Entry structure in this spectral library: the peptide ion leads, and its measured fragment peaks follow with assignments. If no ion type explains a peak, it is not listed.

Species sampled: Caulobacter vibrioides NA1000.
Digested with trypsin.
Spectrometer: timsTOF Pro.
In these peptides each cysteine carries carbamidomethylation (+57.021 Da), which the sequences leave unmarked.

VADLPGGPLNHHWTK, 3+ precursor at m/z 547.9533
286.139 [15] <b3>; 371.231 [5] <a4>; 399.221 [3] <b4>; 434.245 [5] <y3>; 516.773 [2] <y8++>; 536.287 [14] <b11++>
545.284 [9] <y9++>; 564.783 [5] <y10-H2O++>; 571.293 [2] <y4>; 599.300 [2] <PLNHH internal>; 613.316 [3] <y11-H2O++>; 613.802 [4] <y11-NH3++>
613.820 [5] <y11-H2O++ iso1>; 678.864 [3] <y12++>; 736.366 [3] <y13++>; 762.892 [4] <y14-H2O++>; 822.398 [3] <y6>; 1146.572 [12] <y10>
1243.632 [100] <y11>
Certainty: 85%
Competing matches: VADLPGGPINHHWTK (10%)